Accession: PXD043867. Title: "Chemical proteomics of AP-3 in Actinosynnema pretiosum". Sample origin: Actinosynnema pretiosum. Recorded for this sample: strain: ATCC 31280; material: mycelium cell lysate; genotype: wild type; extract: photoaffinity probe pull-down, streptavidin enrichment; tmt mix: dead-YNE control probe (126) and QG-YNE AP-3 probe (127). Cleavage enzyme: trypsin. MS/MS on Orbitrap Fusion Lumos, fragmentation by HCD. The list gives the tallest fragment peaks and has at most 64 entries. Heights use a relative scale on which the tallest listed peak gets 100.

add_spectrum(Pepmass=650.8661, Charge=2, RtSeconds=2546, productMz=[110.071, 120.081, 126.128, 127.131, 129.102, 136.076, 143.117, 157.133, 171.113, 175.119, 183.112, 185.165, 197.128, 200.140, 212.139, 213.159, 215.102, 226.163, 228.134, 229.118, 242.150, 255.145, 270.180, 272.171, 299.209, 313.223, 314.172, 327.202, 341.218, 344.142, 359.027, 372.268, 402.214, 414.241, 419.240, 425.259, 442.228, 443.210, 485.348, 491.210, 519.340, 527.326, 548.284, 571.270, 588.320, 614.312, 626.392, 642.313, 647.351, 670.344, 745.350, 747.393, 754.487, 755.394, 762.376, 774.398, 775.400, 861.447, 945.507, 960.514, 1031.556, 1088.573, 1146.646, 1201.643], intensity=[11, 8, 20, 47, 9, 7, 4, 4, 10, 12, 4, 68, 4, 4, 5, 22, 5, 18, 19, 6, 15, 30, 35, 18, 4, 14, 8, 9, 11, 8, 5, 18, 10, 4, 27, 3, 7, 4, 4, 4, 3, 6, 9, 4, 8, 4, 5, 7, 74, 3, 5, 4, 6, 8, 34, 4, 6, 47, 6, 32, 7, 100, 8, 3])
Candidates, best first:
1. VIGAVVDVEFPR 99%
Modified residues: none | Formula: C60H97N15O17 | Theoretical neutral mass: 1299.7187 Da | Precursor error: -0.8 ppm | Matched intensity: 71% | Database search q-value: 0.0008 | From protein: ATP synthase subunit beta (atpD, A0AA45L3C6) | Position in protein: 19-30 | Protein's organism: Actinosynnema pretiosum
Ions assigned: [(1088.57, "y10"), (647.35, "y5"), (185.17, "a2"), (861.45, "y7"), (270.18, "b3"), (762.38, "y6"), (960.51, "y8"), (255.15, "y2-NH3"), (419.24, "y3"), (213.16, "b2"), (228.13, "int(GAV)"), (272.17, "y2"), (242.15, "int(IGA)"), (313.22, "a4"), (175.12, "y1"), (341.22, "b4"), (402.21, "y3-NH3"), (171.11, "int(IG)"), (548.28, "y4"), (327.20, "int(GAVV)"), (120.08, "immonium F"), (314.17, "int(VVD)"), (344.14, "int(DVE)"), (1031.56, "y9"), (229.12, "int(VE)"), (215.10, "int(VD)"), (745.35, "y6-NH3"), (443.21, "int(VDVE)"), (491.21, "int(DVEF)"), (143.12, "int(IG-CO)")]